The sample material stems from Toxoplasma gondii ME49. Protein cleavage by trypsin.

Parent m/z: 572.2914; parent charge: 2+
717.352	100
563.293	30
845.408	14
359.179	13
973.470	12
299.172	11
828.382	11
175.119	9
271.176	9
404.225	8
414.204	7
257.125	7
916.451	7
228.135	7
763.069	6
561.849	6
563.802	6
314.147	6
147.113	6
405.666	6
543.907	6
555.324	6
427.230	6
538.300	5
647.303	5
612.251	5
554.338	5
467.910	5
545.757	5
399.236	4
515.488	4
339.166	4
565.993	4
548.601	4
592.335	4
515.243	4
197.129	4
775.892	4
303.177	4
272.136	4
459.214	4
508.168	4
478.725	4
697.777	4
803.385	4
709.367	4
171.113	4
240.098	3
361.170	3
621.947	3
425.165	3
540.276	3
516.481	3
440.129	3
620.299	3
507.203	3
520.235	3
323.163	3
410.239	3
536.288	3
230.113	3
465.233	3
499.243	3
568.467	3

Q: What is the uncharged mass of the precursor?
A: The value is 1142.568 Da, the product of (m/z − 1.00728) and 2.

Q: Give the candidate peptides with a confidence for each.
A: GLGAQPTDAASR [near certain]

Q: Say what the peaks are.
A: {"717.352": "y7", "845.408": "y8", "359.179": "y7 2+", "973.470": "y10", "299.172": "b4", "828.382": "y8-NH3", "175.119": "y1", "271.176": "a4", "404.225": "y4", "414.204": "y8-H2O 2+", "257.125": "int GAQ", "916.451": "y9", "228.135": "b3", "427.230": "b5", "399.236": "a5", "478.725": "y10-NH3 2+", "171.113": "b2", "620.299": "y6", "230.113": "int AAS"}

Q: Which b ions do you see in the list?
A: b2, b3, b4 and b5.

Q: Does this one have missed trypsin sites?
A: None present.

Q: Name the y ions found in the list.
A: y1, y4, y6, y7, y8, y9 and y10.